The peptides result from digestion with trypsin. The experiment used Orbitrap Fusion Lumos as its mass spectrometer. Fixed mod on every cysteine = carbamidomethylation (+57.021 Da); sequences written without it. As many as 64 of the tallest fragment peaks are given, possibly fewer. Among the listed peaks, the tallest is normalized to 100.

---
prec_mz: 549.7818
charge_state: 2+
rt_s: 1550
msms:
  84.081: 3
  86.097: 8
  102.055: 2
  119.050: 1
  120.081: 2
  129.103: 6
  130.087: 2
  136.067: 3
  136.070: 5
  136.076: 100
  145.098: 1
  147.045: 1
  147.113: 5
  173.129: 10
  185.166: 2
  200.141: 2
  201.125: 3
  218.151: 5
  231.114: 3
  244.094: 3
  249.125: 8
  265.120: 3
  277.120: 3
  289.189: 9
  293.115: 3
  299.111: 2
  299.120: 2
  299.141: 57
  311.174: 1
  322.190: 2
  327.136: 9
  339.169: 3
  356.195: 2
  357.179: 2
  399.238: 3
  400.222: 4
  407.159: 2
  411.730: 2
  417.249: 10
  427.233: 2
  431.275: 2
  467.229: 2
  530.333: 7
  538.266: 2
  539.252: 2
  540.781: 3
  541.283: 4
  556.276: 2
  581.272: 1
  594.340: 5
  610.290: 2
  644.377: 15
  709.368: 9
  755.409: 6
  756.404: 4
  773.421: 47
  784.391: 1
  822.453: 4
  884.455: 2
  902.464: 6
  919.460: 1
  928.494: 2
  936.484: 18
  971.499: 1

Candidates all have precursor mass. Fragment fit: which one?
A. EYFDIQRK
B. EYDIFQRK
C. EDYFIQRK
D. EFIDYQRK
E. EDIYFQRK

D
Matched ions (b and y): 3 for A, 3 for B, 2 for C, 7 for D and 2 for E.

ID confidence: good
Peaks accounted for: 147.113 is y1, 431.275 is y3, 594.340 is y4, 709.368 is y5, 822.453 is y6, 411.730 is y6++, 277.120 is b2, 129.103 is y1-H2O, 130.087 is y1-NH3, 102.055 is a1, 249.125 is a2, 540.781 is parent-H2O++, 407.159 is DYQ internal, 539.252 is FIDY internal, 84.081 is imm K-NH3, 86.097 is imm L/I, 120.081 is imm F, 136.076 is imm Y
Probably mixed in: YYENIQAAK, charge 2, m/z 550.27; its peaks: 218.151 is y2, 289.189 is y3, 327.136 is b2, 417.249 is y4, 530.333 is y5, 644.377 is y6, 773.421 is y7, 936.484 is y8